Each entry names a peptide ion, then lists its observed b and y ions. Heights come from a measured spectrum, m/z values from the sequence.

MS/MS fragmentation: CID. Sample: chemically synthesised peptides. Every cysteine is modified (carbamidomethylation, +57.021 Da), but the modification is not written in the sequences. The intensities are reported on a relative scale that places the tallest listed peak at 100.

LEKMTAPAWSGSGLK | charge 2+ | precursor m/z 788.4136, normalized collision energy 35
243.13 2 b2
371.23 5 b3
404.25 1 y4
461.27 5 y5
502.27 20 b4
548.30 7 y6
603.32 11 b5
630.31 1 b12^2+
658.82 8 b13^2+
667.35 58 y13^2+
674.35 65 b6
715.36 3 b14^2+
731.87 7 y14^2+
734.38 5 y7
771.41 15 b7
805.42 3 y8
842.44 2 b8
902.47 100 y9
973.51 32 y10
1028.52 4 b9
1074.56 55 y11
1115.56 5 b10
1205.60 33 y12
1333.69 3 y13
1429.71 5 b14

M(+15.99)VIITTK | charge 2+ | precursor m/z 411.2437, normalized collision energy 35
147.11 2 y1
247.11 23 b2
248.16 6 y2
288.19 3 y5^2+
349.21 22 y3
360.20 26 b3
462.29 42 y4
473.28 6 b4
574.33 3 b5
575.38 100 y5
674.44 7 y6
675.37 2 b6

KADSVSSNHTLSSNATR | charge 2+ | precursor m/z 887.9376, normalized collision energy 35
276.17 2 y2
315.17 11 b3
347.20 4 y3
402.20 2 b4
425.22 1 y8^2+
461.25 5 y4
493.75 1 y9^2+
501.27 22 b5
548.28 20 y5
588.30 10 b6
594.29 3 y11^2+
635.31 58 y6
637.81 8 y12^2+
657.82 7 b13^2+
675.33 1 b7
687.34 3 y13^2+
714.84 7 b14^2+
730.86 37 y14^2+
748.39 39 y7
750.36 2 b15^2+
788.37 27 y15^2+
789.37 15 b8
823.89 53 y16^2+
849.44 56 y8
926.43 26 b9
986.50 37 y9
1027.48 14 b10
1100.54 18 y10
1140.56 22 b11
1187.58 35 y11
1227.60 6 b12
1274.61 100 y12
1314.63 1 b13
1373.68 13 y13
1428.67 4 b14
1460.71 25 y14
1499.71 5 b15
1575.74 3 y15
1600.76 6 b16
1646.77 2 y16

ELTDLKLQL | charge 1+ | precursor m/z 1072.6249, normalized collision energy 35
373.24 1 y3
459.21 7 b4
501.34 20 y4
572.29 27 b5
614.42 24 y5
700.39 17 b6
729.45 6 y6
813.47 99 b7
830.50 15 y7
941.53 100 b8
943.58 4 y8

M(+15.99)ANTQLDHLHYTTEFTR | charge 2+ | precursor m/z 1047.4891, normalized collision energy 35
423.24 17 y3
552.28 4 y4
562.23 3 b5
589.27 3 b10^2+
653.33 18 y5
670.81 2 b11^2+
675.31 2 b6
754.37 32 y6
790.34 14 b7
881.43 11 y14^2+
917.44 47 y7
927.40 10 b8
938.45 4 y15^2+
960.43 5 b16^2+
1054.50 57 y8
1167.58 38 y9
1177.54 20 b10
1304.64 100 y10
1340.61 25 b11
1419.67 31 y11
1532.75 10 y12
1542.70 2 b13
1660.81 5 y13
1818.81 8 b15
1875.90 4 y15

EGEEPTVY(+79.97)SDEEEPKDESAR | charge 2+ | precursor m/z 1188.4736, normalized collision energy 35
333.19 3 y3
462.23 24 y4
542.21 3 b5
577.26 19 y5
652.78 2 y11^2+
696.30 2 y12^2+
705.35 6 y6
742.33 5 b7
802.41 99 y7
817.81 3 y13^2+
867.35 4 y14^2+
917.87 10 y15^2+
931.45 31 y8
957.86 21 b16^2+
966.40 100 y16^2+
985.36 5 b8
1022.38 35 b17^2+
1030.92 16 y17^2+
1060.49 15 y9
1065.90 4 b18^2+
1072.39 9 b9
1095.44 14 y18^2+
1123.95 21 y19^2+
1189.53 2 y10
1304.56 6 y11
1316.46 4 b11
1391.59 26 y12
1445.50 3 b12
1574.54 11 b13
1634.62 34 y13
1733.69 4 y14
1799.69 3 b15
1834.74 2 y15
1931.79 1 y16

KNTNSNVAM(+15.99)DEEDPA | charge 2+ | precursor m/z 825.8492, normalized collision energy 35
302.13 11 y3
344.19 2 b3
415.21 1 b8^2+
431.18 1 y4
458.24 4 b4
488.73 8 b9^2+
545.27 5 b5
546.24 3 b10^2+
560.22 4 y5
610.76 5 b11^2+
659.31 10 b6
675.25 12 y6
732.80 38 b13^2+
758.38 75 b7
781.33 61 b14^2+
829.42 4 b8
893.32 62 y8
976.45 22 b9
992.39 10 y9
1091.48 9 b10
1106.43 6 y10
1193.46 7 y11
1220.52 9 b11
1307.51 2 y12
1349.56 26 b12
1408.55 1 y13
1464.59 100 b13

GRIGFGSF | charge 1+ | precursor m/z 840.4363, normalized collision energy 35
253.12 7 y2
310.14 20 y3
327.21 17 b3
384.24 16 b4
457.21 20 y4
514.23 90 y5
531.30 23 b5
588.33 35 b6
627.31 56 y6
675.36 100 b7
783.41 15 y7

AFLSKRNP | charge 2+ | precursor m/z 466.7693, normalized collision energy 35
219.11 37 b2
230.11 2 y2
257.66 2 y4^2+
274.17 1 b5^2+
301.17 7 y5^2+
332.20 11 b3
357.72 100 y6^2+
386.21 38 y3
409.24 2 b7^2+
419.23 9 b4
431.25 29 y7^2+
514.31 29 y4
547.32 6 b5
601.34 81 y5
714.43 45 y6

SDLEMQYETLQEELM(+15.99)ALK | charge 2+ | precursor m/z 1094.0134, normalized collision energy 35
331.23 2 y3
445.19 9 b4
478.27 9 y4
545.79 2 y9^2+
576.23 13 b5
591.35 18 y5
704.29 17 b6
720.40 29 y6
806.40 1 y13^2+
849.44 61 y7
867.36 42 b7
871.92 9 y14^2+
936.44 3 y15^2+
977.50 100 y8
992.98 5 y16^2+
996.40 33 b8
1050.50 2 y17^2+
1097.45 1 b9
1191.63 83 y10
1210.53 39 b10
1320.67 85 y11
1338.59 22 b11
1467.63 24 b12
1483.73 95 y12
1596.67 32 b13
1611.79 29 y13
1709.76 15 b14
1742.83 22 y14
1856.79 20 b15
1927.83 7 b16